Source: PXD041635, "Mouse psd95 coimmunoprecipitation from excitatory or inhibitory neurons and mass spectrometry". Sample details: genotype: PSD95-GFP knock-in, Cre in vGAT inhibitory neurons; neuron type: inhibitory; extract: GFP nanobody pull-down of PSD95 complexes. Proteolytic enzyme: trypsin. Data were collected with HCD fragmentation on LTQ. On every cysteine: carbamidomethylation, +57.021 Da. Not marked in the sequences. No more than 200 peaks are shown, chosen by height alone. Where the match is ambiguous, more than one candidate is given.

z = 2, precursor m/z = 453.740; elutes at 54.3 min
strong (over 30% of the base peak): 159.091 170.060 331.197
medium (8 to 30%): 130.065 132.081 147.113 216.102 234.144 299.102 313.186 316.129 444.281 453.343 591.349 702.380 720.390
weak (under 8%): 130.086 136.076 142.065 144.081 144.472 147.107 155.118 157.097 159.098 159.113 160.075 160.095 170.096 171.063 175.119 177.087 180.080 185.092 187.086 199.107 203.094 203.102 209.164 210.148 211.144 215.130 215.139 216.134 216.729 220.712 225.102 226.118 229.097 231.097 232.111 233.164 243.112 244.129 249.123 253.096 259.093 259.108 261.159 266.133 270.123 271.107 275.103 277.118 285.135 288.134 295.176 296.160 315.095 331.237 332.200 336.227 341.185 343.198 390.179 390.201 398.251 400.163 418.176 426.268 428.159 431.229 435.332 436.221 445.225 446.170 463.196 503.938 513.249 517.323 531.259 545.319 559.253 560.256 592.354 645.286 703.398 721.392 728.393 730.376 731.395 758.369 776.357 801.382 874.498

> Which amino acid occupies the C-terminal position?
The residue is lysine (K).

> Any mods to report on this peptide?
Nope.

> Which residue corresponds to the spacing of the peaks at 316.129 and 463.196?
The spacing comes out at 147.067. That corresponds to phenylalanine (F), residue mass 147.068.

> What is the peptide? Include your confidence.
WEFIPSK - 99%

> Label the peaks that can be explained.
147.11 (y1); 234.14 (y2); 331.20 (y3); 444.28 (y4); 591.35 (y5); 720.39 (y6); 316.13 (b2); 463.20 (b3); 130.09 (y1-NH3); 216.13 (y2-H2O); 313.19 (y3-H2O); 426.27 (y4-H2O); 702.38 (y6-H2O); 288.13 (a2); 445.23 (p-NH3(2+)); 157.10 (int PS-CO); 185.09 (int PS); 211.14 (int IP); 233.16 (int FI-CO); 249.12 (int EF-CO); 259.11 (int EF-H2O); 261.16 (int FI); 277.12 (int EF); 390.20 (int EFI); 159.09 (imm(W)); 332.20 (y3 isotope); 592.35 (y5 isotope); 721.39 (y6 isotope)

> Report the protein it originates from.
V-type proton ATPase catalytic subunit A (Atp6v1a, P50516), residues 133 to 139.